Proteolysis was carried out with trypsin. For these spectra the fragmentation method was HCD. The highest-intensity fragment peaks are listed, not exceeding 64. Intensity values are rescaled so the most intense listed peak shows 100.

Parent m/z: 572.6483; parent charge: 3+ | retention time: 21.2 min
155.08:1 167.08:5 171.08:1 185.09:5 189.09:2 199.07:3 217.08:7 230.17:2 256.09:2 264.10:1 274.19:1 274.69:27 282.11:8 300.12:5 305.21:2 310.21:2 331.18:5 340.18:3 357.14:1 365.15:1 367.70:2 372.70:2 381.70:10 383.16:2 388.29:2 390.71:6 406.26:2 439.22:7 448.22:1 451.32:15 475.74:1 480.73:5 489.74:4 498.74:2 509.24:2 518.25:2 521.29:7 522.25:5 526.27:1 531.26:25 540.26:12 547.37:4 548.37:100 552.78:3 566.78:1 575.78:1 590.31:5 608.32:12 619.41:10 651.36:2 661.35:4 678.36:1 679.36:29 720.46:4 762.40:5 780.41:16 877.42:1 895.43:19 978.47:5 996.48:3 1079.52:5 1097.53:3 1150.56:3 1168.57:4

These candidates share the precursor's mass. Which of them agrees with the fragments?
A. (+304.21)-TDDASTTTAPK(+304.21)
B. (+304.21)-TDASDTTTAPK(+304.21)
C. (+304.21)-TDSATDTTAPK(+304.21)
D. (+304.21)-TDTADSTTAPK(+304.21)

C - (+304.21)-TDSATDTTAPK(+304.21).

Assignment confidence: high
Fragment annotation: 548.37 = y2; 679.36 = b4; 274.69 = y2^2; 895.43 = b6; 780.41 = b5; 451.32 = y1; 608.32 = b3; 619.41 = y3; 521.29 = b2; 217.08 = internal-TD; 762.40 = b5-18; 1079.52 = b8-18; 978.47 = b7-18; 590.31 = b3-18; 720.46 = y4; 1168.57 = b9; 661.35 = b4-18; 996.48 = b7; 1097.53 = b8; 1150.56 = b9-18; 199.07 = internal-TD-18; 310.21 = y3^2; 651.36 = a4; 305.21 = cleaved tag; 406.26 = b1; 189.09 = internal-TD-28; 877.42 = b6-18